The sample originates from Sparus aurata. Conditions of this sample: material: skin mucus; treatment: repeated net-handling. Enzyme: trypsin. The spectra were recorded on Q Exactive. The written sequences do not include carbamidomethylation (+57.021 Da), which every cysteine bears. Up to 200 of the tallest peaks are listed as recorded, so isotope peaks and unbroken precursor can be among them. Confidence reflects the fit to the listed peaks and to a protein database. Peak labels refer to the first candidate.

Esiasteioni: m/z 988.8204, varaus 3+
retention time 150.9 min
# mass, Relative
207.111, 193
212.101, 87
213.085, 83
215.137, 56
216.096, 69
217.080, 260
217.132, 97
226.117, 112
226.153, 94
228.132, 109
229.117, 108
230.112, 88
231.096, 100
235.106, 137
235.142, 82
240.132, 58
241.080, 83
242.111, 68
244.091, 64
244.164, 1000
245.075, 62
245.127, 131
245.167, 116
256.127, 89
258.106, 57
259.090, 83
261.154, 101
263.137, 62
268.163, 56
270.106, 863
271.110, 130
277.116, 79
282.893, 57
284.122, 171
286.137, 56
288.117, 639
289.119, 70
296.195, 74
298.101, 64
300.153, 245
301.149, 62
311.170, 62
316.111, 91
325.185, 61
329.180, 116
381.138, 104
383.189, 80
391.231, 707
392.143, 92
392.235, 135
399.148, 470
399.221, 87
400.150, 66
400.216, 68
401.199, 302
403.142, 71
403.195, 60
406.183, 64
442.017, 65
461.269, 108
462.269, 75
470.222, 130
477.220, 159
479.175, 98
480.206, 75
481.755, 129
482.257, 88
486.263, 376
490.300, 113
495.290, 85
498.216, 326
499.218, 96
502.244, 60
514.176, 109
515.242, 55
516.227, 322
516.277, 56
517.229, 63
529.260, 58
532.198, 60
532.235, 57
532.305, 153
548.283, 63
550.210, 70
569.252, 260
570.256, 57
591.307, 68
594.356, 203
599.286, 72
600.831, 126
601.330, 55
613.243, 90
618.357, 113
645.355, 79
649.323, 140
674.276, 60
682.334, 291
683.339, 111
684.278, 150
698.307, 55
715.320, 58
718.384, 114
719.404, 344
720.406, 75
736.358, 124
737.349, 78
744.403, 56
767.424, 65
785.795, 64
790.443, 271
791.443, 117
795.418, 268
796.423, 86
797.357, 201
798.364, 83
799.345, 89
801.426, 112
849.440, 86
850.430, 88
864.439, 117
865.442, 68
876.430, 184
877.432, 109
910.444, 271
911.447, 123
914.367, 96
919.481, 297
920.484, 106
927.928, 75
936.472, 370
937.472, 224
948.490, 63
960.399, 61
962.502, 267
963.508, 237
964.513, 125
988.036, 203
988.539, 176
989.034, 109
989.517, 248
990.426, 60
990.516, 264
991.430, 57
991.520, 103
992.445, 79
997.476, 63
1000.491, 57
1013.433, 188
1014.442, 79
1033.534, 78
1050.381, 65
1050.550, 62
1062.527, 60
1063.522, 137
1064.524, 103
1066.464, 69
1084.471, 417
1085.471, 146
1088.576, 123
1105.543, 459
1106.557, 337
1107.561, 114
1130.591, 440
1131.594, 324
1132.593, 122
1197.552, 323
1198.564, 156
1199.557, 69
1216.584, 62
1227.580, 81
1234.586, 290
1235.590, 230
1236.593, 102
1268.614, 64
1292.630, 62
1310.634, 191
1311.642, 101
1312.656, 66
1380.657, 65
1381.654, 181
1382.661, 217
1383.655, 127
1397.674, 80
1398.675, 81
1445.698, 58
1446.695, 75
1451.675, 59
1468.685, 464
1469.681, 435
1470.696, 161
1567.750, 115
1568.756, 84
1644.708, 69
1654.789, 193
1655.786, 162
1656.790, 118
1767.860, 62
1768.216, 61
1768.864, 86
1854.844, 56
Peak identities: 207.111 = int(SF-CO), 212.101 = int(TQ-H2O), 213.085 = int(DP), 217.080 = b2, 217.132 = int(FP-CO), 226.153 = y2-H2O, 228.132 = int(QV), 229.117 = int(LD), 230.112 = int(TQ), 235.106 = int(SF), 244.164 = y2, 245.075 = int(ED), 245.127 = int(FP), 245.167 = y2 M+1, 270.106 = b3-H2O, 271.110 = b3-H2O M+1, 277.116 = int(FE), 284.122 = int(PGE), 286.137 = int(DVA), 288.117 = b3, 289.119 = b3 M+1, 298.101 = int(EDA-H2O), 300.153 = int(ALD), 301.149 = int(ATQ), 311.170 = int(TQV-H2O), 316.111 = int(EDA), 329.180 = int(TQV), 383.189 = b4-H2O, 391.231 = y3, 392.143 = int(FED), 392.235 = y3 M+1, 399.148 = int(DPGE), 399.221 = int(DVAL), 400.150 = int(DPGE) M+1, 400.216 = int(ATQV), 401.199 = b4, 479.175 = int(SFED), 490.300 = y4, 498.216 = b5-H2O, 499.218 = b5-H2O M+1, 516.227 = b5, 517.229 = b5 M+1, 569.252 = int(PGEDVA), 570.256 = int(PGEDVA) M+1, 618.357 = y5, 719.404 = y6, 720.406 = y6 M+1, 790.443 = y7, 791.443 = y7 M+1, 799.345 = b8, 914.367 = b9, 919.481 = y8, 920.484 = y8 M+1, 990.516 = y9, 991.520 = y9 M+1, 1013.433 = b10, 1014.442 = b10 M+1, 1066.464 = b11-H2O, 1084.471 = b11, 1085.471 = b11 M+1, 1105.543 = y10, 1197.552 = b12, 1198.564 = b12 M+1, 1199.557 = b12 M+2, 1216.584 = y11-H2O, 1234.586 = y11, 1235.590 = y11 M+1, 1236.593 = y11 M+2, 1292.630 = b13-H2O, 1310.634 = b13, 1311.642 = b13 M+1, 1312.656 = b13 M+2, 1381.654 = y12, 1382.661 = y12 M+1, 1383.655 = y12 M+2, 1397.674 = b14, 1398.675 = b14 M+1, 1468.685 = y13, 1469.681 = y13 M+1, 1470.696 = y13 M+2, 1567.750 = y14, 1568.756 = y14 M+1, 1654.789 = y15, 1655.786 = y15 M+1, 1656.790 = y15 M+2, 1767.860 = y16, 1768.864 = y16 M+1
Possible identities:
#1 DTALDPGEDVALLSVSFEDAEATQVFPK - 99%
Modifications: none | Molecular formula: C131H202N30O48 | Monoisotopic mass: 2963.4288 Da | Species: Sparus aurata | Order taken from the database: D1-T2, P6-E8, P27-K28